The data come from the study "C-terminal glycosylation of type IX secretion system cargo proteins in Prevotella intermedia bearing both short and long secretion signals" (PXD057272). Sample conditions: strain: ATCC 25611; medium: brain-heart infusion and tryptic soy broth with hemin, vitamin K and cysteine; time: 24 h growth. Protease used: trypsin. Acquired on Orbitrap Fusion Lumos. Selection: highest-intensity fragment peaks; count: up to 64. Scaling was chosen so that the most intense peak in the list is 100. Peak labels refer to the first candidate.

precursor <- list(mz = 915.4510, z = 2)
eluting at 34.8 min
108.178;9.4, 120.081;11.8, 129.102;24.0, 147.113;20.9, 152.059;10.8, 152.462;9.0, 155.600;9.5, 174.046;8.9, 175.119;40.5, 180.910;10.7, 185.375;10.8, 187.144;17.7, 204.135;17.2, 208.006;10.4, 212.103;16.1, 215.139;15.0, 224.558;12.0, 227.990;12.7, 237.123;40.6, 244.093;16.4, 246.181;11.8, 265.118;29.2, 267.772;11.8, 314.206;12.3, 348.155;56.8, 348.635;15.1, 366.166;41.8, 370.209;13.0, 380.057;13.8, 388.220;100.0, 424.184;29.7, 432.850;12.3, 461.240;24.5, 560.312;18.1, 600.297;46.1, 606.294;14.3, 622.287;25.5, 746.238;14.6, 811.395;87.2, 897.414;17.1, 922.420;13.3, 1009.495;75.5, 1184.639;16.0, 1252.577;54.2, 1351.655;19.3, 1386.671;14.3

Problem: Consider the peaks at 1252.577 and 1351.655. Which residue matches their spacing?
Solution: A residue mass of 99.068, that of valine (V), matches the observed gap of 99.078.

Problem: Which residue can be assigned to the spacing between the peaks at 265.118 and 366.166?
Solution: The separation is 101.048, consistent with threonine (T) at residue mass 101.048.

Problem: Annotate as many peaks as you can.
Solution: 147.113: y1 +K, 204.135: y2 +G, 388.220: y4 +PS, 600.297: y6 +PD, 811.395: y8 +PN, 1009.495: y10 +PT, 1252.577: y12 +NE, 1351.655: y13 +V, 265.118: b2 +TY, 366.166: b3 +T, 129.102: y1-H2O, 370.209: y4-H2O, 348.155: b3-H2O, 461.240: b4-H2O, 560.312: b5-H2O, 237.123: a2, 187.144: int TL-CO, 212.103: int PN, 215.139: int TL, 244.093: int NE, 314.206: int TLV, 424.184: int PNPD, 622.287: int PTPNPD

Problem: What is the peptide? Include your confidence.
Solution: TYTLVNEPTPNPDPSGK (firm)

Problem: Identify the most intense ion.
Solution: mz=388.220; ion=y4; description=the last 4 residues (PSGK), charge 1+

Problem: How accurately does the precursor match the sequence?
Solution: The expected m/z is 915.4494, making the error +1.7 ppm.

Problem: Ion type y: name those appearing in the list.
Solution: y1, y2, y4, y6, y8, y10, y12 and y13.